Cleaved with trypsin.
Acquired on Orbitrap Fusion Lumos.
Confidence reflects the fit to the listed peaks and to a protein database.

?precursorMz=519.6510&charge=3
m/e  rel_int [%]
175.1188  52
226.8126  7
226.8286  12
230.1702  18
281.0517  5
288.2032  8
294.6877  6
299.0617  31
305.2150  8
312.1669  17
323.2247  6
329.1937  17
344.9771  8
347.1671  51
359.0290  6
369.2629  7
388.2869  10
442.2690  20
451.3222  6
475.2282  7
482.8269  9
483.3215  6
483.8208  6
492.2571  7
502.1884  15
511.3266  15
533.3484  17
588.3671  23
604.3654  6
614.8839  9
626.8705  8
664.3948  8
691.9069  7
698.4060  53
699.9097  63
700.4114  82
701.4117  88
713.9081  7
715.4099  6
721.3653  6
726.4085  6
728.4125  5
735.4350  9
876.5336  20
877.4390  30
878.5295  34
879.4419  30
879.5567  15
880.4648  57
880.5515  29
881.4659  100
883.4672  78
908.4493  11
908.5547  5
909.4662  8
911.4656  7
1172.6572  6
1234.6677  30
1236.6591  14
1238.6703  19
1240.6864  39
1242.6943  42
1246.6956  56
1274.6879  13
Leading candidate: [+304.2071]-K[+304.2071]VQTYPGR
Reliability: fairly confident
Calculated mass: 1555.9332 Da; Share of listed intensity explained: 11%; Bond coverage: 6 of 7; Neutral mass: 1555.931 Da; Residues whose order the peaks leave open: P6-G7
Peak annotations:
175.1188 y1
329.1937 y3
492.2571 y4
721.3653 y6
369.2629 b1²⁺
482.8269 b3²⁺
533.3484 b4²⁺
614.8839 b5²⁺
312.1669 y3-NH3
475.2282 y4-NH3
305.2150 whole tag